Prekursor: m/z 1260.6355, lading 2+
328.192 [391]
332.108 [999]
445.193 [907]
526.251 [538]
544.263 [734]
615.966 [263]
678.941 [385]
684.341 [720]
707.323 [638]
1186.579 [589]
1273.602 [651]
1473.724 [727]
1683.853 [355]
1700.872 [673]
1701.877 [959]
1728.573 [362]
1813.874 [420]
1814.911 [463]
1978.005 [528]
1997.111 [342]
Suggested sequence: SEDIVYIGGISISPYEIFFNEK
How sure: very likely, 90%
PTMs: none
Molecular formula: C118H174N24O37
Calculated monoisotopic mass: 2519.2472 Da
Explained intensity: 73%
Measured neutral mass: 2519.256 Da
Ions assigned: 332.11 b3, 1701.88 y15 13C, 445.19 b4, 544.26 b5, 1473.72 y12, 684.34 y5, 1700.87 y15, 1273.60 y10, 707.32 b6, 1186.58 y9, 526.25 b5-18, 1683.85 y15-17

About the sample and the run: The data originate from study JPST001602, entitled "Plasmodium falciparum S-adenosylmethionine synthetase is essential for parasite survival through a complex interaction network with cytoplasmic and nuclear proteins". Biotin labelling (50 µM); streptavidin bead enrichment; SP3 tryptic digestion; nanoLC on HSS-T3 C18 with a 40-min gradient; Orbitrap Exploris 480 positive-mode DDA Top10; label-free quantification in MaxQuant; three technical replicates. Peptides were generated by digestion with trypsin. For these spectra the fragmentation method was HCD.